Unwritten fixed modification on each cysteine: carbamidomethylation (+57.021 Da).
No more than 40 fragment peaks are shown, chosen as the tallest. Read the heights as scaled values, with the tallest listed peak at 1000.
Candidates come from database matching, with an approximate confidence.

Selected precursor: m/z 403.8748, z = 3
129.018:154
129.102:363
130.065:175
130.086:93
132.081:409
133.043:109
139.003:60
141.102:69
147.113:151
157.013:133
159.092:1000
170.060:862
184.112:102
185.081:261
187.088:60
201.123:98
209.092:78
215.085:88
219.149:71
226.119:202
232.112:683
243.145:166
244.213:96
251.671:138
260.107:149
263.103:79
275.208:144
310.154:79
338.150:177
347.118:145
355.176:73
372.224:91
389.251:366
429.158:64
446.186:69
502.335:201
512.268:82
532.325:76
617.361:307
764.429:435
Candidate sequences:
- WCVFDINKK - 0.99
Mods: only the fixed ones
Molecular formula: C56H84N14O14S
Precursor mass error: +1.1 ppm
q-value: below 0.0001
Organism: Entamoeba histolytica
Order not shown by the fragments: none
Peak assignments: y1 at 147.113; y2 at 275.208; y3 at 389.251; y4 at 502.335; y4 2+ at 251.671; y5 at 617.361; y6 at 764.429; y8 2+ at 512.268; b2 at 347.118; b3 at 446.186; y1-H2O at 129.102; y1-NH3 at 130.086; y3-NH3 at 372.224; Imm-C(cam) at 133.043; Imm-W at 159.092

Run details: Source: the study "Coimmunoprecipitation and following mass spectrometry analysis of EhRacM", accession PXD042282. Taxonomy: Entamoeba histolytica HM-1:IMSS. The sample: strain: HM-1:IMSS; material: trophozoites; genotype: empty vector (pEhEx-HA mock); treatment: DSP crosslinking; medium: BIS medium; extract: anti-HA co-immunoprecipitation eluate. Digestion of the proteins employed trypsin. The instrument in this experiment was Orbitrap Fusion Lumos.